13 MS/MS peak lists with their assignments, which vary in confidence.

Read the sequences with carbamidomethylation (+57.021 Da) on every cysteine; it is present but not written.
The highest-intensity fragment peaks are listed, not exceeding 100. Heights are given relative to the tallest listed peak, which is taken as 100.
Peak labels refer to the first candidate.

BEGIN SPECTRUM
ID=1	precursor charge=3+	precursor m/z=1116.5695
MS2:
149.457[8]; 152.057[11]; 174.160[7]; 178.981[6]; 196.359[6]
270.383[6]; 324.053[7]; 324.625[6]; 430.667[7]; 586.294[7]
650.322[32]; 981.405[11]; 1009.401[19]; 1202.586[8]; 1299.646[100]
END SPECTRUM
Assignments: 1202.586: y11, 1299.646: y12 +P, 650.322: y12²⁺
Suggested sequence: APVNPTIWPLMPTVSGADSLPGPSSQAPQQFR via the M+1 peak (weak)
Precursor neutral mass: 3346.687 Da (M+1 peak)

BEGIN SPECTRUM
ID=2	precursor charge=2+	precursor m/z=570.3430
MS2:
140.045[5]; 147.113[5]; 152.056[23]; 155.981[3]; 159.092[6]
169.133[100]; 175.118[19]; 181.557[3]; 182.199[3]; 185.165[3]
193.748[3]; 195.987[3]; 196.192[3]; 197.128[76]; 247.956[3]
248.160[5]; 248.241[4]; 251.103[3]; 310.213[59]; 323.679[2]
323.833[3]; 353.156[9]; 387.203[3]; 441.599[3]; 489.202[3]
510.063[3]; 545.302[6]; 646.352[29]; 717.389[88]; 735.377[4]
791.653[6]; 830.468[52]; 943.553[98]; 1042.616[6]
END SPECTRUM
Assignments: 175.118: y1 +R, 545.302: y5, 646.352: y6 +T, 323.679: y6²⁺, 717.389: y7 +A, 830.468: y8 +I, 943.553: y9 +L, 1042.616: y10 +V, 197.128: b2 +PV, 310.213: b3 +L, 169.133: a2
Suggested sequence: PVLIATAVAER (very strong)
Precursor error: +0.4 ppm; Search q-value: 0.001; Precursor neutral mass: 1138.671 Da; Residues whose order the peaks leave open: A7-E10

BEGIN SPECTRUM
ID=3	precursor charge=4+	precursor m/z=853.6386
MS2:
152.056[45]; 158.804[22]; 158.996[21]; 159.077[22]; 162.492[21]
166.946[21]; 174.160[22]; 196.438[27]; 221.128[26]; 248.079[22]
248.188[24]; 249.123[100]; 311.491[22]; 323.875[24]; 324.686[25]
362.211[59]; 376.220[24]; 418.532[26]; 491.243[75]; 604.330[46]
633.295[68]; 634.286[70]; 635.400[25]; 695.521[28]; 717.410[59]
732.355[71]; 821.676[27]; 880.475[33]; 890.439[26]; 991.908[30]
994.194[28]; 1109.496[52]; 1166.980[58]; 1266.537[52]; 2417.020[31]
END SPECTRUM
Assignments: 376.220: y3 +TQK, 491.243: y4 +D, 604.330: y5 +L, 717.410: y6 +L, 880.475: y7 +Y
Suggested sequence: N(deam)RSGICDENENMVTMHDVLDAQYLLDTQK via the M+1 peak (very weak); NRSGICDENEN(deam)MVTMHDVLDAQYLLDTQK via the M+1 peak (very weak); NRSGICDEN(deam)ENMVTMHDVLDAQYLLDTQK via the M+1 peak (very weak)
Precursor neutral mass: 3410.525 Da (M+1 peak)

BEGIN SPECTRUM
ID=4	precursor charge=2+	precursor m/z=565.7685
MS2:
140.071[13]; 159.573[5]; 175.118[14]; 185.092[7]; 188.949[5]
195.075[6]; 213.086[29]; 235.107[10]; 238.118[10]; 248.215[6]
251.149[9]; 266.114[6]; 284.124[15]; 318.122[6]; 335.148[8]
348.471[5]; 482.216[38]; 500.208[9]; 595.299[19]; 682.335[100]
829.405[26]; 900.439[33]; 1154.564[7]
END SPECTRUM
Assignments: 175.118: y1 +R, 335.148: y2 +C, 482.216: y3 +F, 595.299: y4 +L, 682.335: y5 +S, 829.405: y6 +F, 900.439: y7 +A, 318.122: y2-NH3, 213.086: b2-H2O, 284.124: b3-H2O, 235.107: internal FS
Suggested sequence: ETAFSLFCR (very strong)
Precursor error: -0.2 ppm; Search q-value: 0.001; Precursor neutral mass: 1129.522 Da; Residues whose order the peaks leave open: E1-T2

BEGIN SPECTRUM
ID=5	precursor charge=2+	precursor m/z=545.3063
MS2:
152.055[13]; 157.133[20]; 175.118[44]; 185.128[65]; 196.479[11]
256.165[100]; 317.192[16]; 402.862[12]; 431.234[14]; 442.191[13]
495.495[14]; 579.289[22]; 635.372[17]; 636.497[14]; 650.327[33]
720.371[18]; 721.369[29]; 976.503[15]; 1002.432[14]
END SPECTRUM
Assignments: 175.118: y1 +R, 317.192: y3 +AA, 579.289: y5 +FN(deam), 650.327: y6 +A, 721.369: y7 +A, 185.128: b2 +LA, 256.165: b3 +A, 157.133: a2
Suggested sequence: LAALAAFN(deam)AAR (strong)
Precursor error: +0.2 ppm; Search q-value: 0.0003; Precursor neutral mass: 1088.598 Da; Residues whose order the peaks leave open: L1-A2, F7-N8

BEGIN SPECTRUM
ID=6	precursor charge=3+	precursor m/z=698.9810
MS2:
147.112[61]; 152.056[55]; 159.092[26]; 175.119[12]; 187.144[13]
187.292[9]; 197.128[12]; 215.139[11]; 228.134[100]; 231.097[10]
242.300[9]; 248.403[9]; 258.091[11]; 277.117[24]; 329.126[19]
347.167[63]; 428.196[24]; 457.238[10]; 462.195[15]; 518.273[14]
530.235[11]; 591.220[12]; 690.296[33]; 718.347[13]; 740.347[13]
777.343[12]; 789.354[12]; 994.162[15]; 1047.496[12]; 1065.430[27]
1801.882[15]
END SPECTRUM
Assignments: 175.119: y1 +R, 347.167: y3 +GD, 462.195: y4 +N(deam), 777.343: y7 +DSL, 1065.430: y10 +CGA, 591.220: b5, 690.296: b6 +V, 789.354: b7 +V, 329.126: internal PCA, 428.196: internal PCAV
Suggested sequence: FDPCAVVLQCGADSLN(deam)GDR (strong)
Precursor error: +3.1 ppm; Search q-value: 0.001; Precursor neutral mass: 2093.921 Da; Residues whose order the peaks leave open: F1-A5, L8-Q9, C10-A12, D13-L15, G17-D18

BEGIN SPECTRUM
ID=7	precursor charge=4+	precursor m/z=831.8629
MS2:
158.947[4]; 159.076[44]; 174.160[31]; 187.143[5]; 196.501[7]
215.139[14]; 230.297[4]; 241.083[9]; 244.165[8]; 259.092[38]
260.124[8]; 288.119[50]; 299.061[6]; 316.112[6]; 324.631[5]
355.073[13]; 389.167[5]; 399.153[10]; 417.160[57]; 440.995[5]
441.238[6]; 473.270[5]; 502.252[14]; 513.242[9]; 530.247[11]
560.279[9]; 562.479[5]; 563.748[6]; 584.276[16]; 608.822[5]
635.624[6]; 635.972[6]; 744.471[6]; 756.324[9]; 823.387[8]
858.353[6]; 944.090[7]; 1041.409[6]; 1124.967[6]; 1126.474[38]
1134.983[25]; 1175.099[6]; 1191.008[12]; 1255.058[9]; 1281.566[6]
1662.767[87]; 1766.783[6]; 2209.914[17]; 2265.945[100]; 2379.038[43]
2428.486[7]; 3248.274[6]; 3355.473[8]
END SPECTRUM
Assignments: 513.242: y4, 584.276: y5 +A, 1126.474: y9, 563.748: y9²⁺, 858.353: y15²⁺, 2265.945: y21, 2379.038: y22 +L, 159.076: b2 +TG, 288.119: b3 +E, 417.160: b4 +E, 530.247: b5 +I, 1124.967: y21-NH3²⁺, 399.153: b4-H2O, 260.124: a3, 389.167: a4, 502.252: a5, 241.083: internal EE-H2O, 259.092: internal EE, 316.112: internal GEE
Suggested sequence: TGEEISAEELGGADLHCGESGVTDYYAHNDK (strong)
Precursor error: +1.9 ppm; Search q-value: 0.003; Precursor neutral mass: 3323.422 Da; Residues whose order the peaks leave open: T1-G2, S6-E9, G11-H16, C17-V22, T23-Y26, H28-K31

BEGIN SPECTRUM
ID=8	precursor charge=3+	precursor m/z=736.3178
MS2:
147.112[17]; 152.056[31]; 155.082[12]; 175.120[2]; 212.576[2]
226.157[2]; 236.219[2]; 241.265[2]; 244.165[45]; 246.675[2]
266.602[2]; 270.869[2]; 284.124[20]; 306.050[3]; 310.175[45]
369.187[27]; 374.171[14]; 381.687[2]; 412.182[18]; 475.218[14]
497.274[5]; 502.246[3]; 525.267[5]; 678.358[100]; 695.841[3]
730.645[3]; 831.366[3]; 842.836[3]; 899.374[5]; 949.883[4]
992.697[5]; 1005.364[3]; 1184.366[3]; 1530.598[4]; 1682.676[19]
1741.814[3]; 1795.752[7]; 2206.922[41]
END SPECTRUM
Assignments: 147.112: y1 +K, 310.175: y2 +Y, 678.358: y5 +PRD, 1682.676: y14, 1795.752: y15 +L, 155.082: b2 +PG, 284.124: b3 +E, 412.182: b4 +Q, 525.267: b5 +L, 899.374: b9, 497.274: a5, 730.645: p-NH3³⁺, 2206.922: p, 369.187: internal DPR
Suggested sequence: PGEQLGSDDEEQEDPRDYK (strong)
Precursor error: +0.8 ppm; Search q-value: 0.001; Precursor neutral mass: 2205.932 Da; Residues whose order the peaks leave open: P1-G2, G6-D9, E10-D14, P15-D17

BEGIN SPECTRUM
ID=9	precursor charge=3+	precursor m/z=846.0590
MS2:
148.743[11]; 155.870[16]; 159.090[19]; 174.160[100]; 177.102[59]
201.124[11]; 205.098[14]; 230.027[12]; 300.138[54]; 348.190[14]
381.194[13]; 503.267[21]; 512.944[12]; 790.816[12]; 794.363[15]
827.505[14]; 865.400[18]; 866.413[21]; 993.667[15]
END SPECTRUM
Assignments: 348.190: y3 +NSK, 794.363: y7, 865.400: y8 +A, 205.098: b2 +GF, 177.102: a2
Suggested sequence: GFGFVCFEKPEEATAAVTDMNSK via the M+1 peak (weak)
Precursor neutral mass: 2535.155 Da (M+1 peak)

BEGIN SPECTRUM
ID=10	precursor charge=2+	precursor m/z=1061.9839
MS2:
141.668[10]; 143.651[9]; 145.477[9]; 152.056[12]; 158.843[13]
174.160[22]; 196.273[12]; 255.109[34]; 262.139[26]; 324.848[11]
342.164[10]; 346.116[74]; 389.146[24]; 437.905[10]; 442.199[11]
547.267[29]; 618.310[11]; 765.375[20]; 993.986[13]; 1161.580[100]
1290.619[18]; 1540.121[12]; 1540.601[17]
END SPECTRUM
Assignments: 262.139: y2 +N(deam)K, 547.267: y5 +GEV, 618.310: y6 +A, 765.375: y7 +F, 1161.580: y11, 1290.619: y12 +E, 346.116: b3 +ANC, 389.146: internal CID
Suggested sequence: ANCIDSTAEPEAVFAGEVN(deam)K (strong)
Precursor error: +0.4 ppm; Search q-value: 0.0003; Precursor neutral mass: 2121.953 Da; Residues whose order the peaks leave open: A1-C3, I4-A8, P10-V13, G16-V18, N19-K20

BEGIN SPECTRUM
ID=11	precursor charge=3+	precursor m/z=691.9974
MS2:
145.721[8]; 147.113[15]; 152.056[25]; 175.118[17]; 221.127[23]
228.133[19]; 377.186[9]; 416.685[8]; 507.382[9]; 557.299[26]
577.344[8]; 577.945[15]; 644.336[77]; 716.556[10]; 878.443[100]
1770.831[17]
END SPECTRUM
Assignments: 175.118: y1 +R, 557.299: y5, 644.336: y6 +S, 878.443: y8 +SF, 377.186: b3 +TFQ, 221.127: a2
Suggested sequence: TFQMDGEVTSVSFSPVADR via the M+1 peak (strong)
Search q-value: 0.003; Precursor neutral mass: 2072.970 Da (M+1 peak); Residues whose order the peaks leave open: T1-Q3, M4-V11, S12-F13, P15-D18

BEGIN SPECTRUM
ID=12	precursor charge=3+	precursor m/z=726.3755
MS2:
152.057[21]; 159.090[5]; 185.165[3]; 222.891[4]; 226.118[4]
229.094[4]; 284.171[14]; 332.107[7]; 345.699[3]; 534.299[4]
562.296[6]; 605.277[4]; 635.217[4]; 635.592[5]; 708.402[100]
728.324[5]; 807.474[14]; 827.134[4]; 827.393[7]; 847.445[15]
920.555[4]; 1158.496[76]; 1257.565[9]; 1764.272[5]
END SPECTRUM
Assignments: 284.171: y2 +HK, 708.402: y6, 807.474: y7 +V, 920.555: y8 +L, 728.324: b7, 827.393: b8 +V, 1158.496: b11 +TDD, 1257.565: b12 +V, 345.699: y6-H2O²⁺, 332.107: internal TDD, 562.296: internal PDVLH
Suggested sequence: PPGFVDDVTDDVLVPDVLHK (strong)
Precursor error: -0.2 ppm; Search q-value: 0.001; Precursor neutral mass: 2176.105 Da; Residues whose order the peaks leave open: P1-D7, T9-D11, P15-L18, H19-K20

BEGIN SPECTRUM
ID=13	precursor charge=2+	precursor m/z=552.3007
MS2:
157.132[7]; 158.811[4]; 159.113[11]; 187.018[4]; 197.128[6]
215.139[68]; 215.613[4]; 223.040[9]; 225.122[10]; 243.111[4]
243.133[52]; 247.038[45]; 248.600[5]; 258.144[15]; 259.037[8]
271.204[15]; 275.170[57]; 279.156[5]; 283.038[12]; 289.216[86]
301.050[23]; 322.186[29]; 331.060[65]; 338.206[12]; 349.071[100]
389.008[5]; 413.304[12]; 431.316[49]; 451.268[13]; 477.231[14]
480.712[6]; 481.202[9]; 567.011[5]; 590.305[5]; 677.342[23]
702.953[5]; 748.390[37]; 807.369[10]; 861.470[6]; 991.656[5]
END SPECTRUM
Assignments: 275.170: y2 +QK, 477.231: y4 +SN(deam), 590.305: y5 +L, 677.342: y6 +S, 748.390: y7 +A, 861.470: y8 +I, 243.133: b2 +EL, 258.144: y2-NH3, 225.122: b2-H2O, 338.206: b3-H2O, 215.139: a2
Suggested sequence: ELIASLSN(deam)QK (strong)
Precursor error: -0.1 ppm; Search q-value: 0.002; Precursor neutral mass: 1102.587 Da; Residues whose order the peaks leave open: E1-L2, S7-N8, Q9-K10

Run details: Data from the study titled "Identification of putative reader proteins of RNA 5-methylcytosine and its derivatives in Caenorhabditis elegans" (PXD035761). The sample analysed here came from Caenorhabditis elegans. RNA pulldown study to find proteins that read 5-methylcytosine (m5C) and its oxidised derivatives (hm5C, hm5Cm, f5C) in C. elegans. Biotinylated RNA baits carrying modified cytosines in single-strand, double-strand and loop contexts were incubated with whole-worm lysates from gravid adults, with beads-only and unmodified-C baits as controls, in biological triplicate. Digest: trypsin. Spectra were acquired on Q Exactive. Fragments with a clear isotope pattern were recalculated as singly charged ions.